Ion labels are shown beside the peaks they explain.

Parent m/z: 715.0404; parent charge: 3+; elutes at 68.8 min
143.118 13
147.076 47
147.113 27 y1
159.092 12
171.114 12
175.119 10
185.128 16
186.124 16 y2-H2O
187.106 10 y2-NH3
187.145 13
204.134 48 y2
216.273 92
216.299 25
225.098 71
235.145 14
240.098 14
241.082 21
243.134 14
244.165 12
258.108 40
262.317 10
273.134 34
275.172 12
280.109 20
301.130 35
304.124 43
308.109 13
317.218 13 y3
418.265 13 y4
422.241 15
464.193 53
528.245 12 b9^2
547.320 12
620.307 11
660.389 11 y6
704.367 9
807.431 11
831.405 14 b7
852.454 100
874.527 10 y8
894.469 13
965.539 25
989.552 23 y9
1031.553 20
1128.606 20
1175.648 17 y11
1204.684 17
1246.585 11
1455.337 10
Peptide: KVC[+57.0215]INSEHSVDTLLETLGK (secure, 99%)
Modifications: carbamidomethylation on C3; Molecular formula: C91H155N25O32S; Monoisotopic mass: 2142.0991 Da; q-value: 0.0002; From protein: Copper transport protein ATOX1 (ATOX1, Q3T0E0); Order not shown by the fragments: K1-E7, T12-L13, L14-E15

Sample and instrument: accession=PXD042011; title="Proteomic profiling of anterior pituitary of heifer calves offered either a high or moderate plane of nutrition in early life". Sample organism: Bos taurus. The sample: material: anterior pituitary; time: 21 weeks of age. Proteolysis was carried out with trypsin. Fragmentation: HCD; instrument: Q Exactive HF.